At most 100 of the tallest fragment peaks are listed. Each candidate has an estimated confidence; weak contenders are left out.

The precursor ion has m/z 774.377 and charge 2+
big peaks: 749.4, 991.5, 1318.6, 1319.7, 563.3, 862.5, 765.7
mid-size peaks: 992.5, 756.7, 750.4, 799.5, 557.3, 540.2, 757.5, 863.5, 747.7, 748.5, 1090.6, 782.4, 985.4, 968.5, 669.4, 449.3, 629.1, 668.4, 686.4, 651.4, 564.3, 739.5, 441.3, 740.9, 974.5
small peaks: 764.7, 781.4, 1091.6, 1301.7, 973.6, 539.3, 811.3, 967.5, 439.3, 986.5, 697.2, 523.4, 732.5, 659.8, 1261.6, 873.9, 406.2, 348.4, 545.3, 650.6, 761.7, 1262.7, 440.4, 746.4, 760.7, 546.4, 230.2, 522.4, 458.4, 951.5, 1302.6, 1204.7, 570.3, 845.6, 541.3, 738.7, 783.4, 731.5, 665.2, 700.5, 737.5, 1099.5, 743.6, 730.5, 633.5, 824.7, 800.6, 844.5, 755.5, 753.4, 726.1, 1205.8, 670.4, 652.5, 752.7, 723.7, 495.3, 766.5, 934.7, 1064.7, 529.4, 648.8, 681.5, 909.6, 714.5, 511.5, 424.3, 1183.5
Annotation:
230.2 → b2
348.4 → y3
441.3 → b5-NH3
449.3 → y4
458.4 → b5
529.4 → a6
539.3 → b6-H2O
540.2 → b6-NH3
541.3 → b6-NH3 M+1
545.3 → y5-H2O
557.3 → b6
563.3 → y5
564.3 → y5 M+1
668.4 → b7-H2O
669.4 → b7-NH3
670.4 → b7-NH3 M+1
686.4 → b7
731.5 → y6-H2O
749.4 → y6
750.4 → y6 M+1
765.7 → p-H2O++
781.4 → b8-H2O
782.4 → b8-NH3
783.4 → b8-NH3 M+1
799.5 → b8
800.6 → b8 M+1
844.5 → y7-H2O
862.5 → y7
863.5 → y7 M+1
967.5 → b9-H2O
968.5 → b9-NH3
973.6 → y8-H2O
974.5 → y8-NH3
985.4 → b9
986.5 → b9 M+1
991.5 → y8
992.5 → y8 M+1
1090.6 → y9
1091.6 → y9 M+1
1099.5 → b10
1183.5 → b11-NH3
1204.7 → y10
1205.8 → y10 M+1
1261.6 → y11
1262.7 → y11 M+1
1301.7 → y12-NH3
1302.6 → y12-NH3 M+1
1318.6 → y12
1319.7 → y12 M+1
Proposed peptide: TQGGNVEIWNTNSK [secure]
Modified residues: none | Molecular formula: C65H102N20O24 | Calculated mass: 1546.7376 Da | Explained intensity: 73% | Bond coverage: 10 of 13 | Precursor neutral mass: 1546.739 Da

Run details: The study's record names Bathymodiolus thermophilus and Bathymodiolus azoricus. The sample: material: gill tissue. The protease used was trypsin. Fragment tolerance: 0.5 m/z.